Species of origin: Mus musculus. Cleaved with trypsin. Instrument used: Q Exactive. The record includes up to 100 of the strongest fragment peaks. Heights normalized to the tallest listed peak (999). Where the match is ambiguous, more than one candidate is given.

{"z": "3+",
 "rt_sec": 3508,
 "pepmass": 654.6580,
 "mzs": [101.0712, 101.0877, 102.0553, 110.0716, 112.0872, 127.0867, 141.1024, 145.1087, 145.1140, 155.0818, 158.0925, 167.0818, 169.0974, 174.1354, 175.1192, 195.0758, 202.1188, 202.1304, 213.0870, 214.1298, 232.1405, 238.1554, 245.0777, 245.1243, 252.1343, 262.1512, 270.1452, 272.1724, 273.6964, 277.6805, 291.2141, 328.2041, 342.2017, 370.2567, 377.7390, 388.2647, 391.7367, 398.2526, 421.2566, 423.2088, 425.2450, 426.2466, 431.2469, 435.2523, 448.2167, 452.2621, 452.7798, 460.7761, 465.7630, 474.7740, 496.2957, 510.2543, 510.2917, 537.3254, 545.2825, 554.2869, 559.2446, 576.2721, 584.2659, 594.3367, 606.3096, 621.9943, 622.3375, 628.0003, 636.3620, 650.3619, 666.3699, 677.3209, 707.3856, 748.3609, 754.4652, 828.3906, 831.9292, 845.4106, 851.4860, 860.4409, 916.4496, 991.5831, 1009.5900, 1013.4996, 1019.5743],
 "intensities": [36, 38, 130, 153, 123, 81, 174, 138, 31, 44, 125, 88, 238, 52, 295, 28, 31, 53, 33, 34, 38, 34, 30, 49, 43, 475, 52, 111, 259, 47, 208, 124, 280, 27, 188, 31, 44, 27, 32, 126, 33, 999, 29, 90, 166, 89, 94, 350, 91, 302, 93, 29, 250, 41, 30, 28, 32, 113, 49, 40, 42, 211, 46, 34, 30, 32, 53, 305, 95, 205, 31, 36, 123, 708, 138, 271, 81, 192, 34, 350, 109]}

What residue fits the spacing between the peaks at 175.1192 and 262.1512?
Observed difference: 87.0320. Matching residue: serine (S). Residue mass: 87.0320.

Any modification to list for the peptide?
Yes. What should be reported: an iTRAQ 4-plex tag on the N-terminus and phosphorylation on S7.

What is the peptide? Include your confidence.
[iTRAQ4plex]-GPVREVS[Phospho]PAPATQGESR
Estimated confidence: 0.99

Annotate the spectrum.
{"immonium Q": 101.0712, "immonium E": 102.0553, "immonium R-17": 112.0872, "int PA-28": 141.1024, "cleaved tag": 145.1087, "y1-17": 158.0925, "int PA": 169.0974, "a1": 174.1354, "y1": 175.1192, "b1": 202.1304, "y2-17": 245.1243, "int PAT-18": 252.1343, "y2": 262.1512, "int PAT": 270.1452, "b4(2+)": 277.6805, "b5(2+)": 342.2017, "a3": 370.2567, "b6(2+)": 391.7367, "b3": 398.2526, "y8(2+)": 423.2088, "b7-98(2+)": 426.2466, "y4": 448.2167, "b8-98(2+)": 474.7740, "b9-98(2+)": 510.2917, "b4-17": 537.3254, "y5-17": 559.2446, "y5": 576.2721, "int PATQGE": 584.2659, "b11-98(2+)": 594.3367, "parent-98(3+)": 621.9943, "b5-17": 666.3699, "y6": 677.3209, "y7": 748.3609, "y8-17": 828.3906, "y16-98(2+)": 831.9292, "y8": 845.4106, "b7-98": 851.4860, "y9": 916.4496, "y10": 1013.4996, "b9-98": 1019.5743}

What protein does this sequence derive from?
PHD and RING finger domain-containing protein 1 (Phrf1, A6H619), residues 1195 to 1211.

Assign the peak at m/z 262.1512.
The signal at m/z 262.1512 is annotated y2: the last 2 residues (SR), charge 1+.

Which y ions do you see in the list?
y1, y2, y4, y5, y6, y7, y8, y9 and y10.

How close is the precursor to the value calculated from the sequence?
Error in ppm: +1.6 (calculated m/z 654.6569).